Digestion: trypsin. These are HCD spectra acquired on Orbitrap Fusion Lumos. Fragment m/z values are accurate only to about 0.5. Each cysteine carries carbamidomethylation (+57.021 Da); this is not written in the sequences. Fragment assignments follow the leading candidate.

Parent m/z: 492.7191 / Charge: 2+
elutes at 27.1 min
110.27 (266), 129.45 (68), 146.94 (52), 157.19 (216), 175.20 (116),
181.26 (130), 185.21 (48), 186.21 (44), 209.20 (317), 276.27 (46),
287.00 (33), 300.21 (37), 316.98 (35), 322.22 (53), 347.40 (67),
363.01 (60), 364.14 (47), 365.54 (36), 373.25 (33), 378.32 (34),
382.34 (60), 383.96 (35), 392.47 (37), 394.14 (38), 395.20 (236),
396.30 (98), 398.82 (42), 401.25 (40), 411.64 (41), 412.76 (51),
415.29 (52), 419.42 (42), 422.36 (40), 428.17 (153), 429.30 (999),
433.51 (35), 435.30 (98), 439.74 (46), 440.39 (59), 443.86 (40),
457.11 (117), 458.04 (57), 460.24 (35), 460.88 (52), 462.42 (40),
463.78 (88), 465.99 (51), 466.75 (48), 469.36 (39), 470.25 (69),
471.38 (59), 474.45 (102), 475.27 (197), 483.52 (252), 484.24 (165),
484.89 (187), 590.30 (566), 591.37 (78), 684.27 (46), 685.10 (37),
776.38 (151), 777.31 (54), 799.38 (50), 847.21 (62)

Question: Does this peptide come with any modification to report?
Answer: No, none to report.

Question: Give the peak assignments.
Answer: 157.19 y1-H2O, 175.20 y1, 181.26 a2, 209.20 b2, 395.20 b4, 475.27 y4-H2O, 483.52 p-H2O(2+), 590.30 y5, 591.37 y5 iso1, 776.38 y7, 777.31 y7 iso1

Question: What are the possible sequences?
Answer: HAADPCASR [90%]

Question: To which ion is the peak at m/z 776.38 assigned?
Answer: The peak at m/z 776.38 is assigned to y7, which represents the last 7 residues (ADPCASR), charge 1+.